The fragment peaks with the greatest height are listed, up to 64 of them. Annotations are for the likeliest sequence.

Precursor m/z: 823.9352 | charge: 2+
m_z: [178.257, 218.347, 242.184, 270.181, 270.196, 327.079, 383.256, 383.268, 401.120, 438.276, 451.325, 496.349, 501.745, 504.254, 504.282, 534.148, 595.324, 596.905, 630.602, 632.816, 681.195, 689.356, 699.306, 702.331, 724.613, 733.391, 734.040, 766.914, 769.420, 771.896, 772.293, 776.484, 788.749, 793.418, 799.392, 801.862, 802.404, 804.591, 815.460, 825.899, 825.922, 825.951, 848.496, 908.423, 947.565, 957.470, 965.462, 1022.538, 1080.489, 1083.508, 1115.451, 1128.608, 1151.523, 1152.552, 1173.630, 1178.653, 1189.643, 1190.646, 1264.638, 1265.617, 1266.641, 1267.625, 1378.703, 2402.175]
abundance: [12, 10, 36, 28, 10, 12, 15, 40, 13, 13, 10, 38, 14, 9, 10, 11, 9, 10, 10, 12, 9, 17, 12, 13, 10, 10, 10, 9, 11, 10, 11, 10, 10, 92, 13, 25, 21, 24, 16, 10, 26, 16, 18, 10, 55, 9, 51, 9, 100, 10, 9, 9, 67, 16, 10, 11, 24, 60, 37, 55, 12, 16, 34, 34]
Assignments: 793.418 (y7); 965.462 (y9 +GD); 1080.489 (y10 +D); 1151.523 (y11 +A); 1264.638 (y12 +L); 632.816 (y12++); 689.356 (y13++ +I); 270.181 (b2 +(cam)-VL); 383.268 (b3 +I); 496.349 (b4 +L); 242.184 (a2)
Likeliest peptide: (cam)-VLILADGDPSSFLSR, probability 35%
Observed mass: 1645.856 Da

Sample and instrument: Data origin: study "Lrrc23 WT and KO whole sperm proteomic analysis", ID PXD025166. Sample from Mus musculus. Experimental condition: material: sperm; genotype: wild type; extract: urea lysate, trypsin digest. For digestion, trypsin was used. The instrument in this experiment was timsTOF Pro.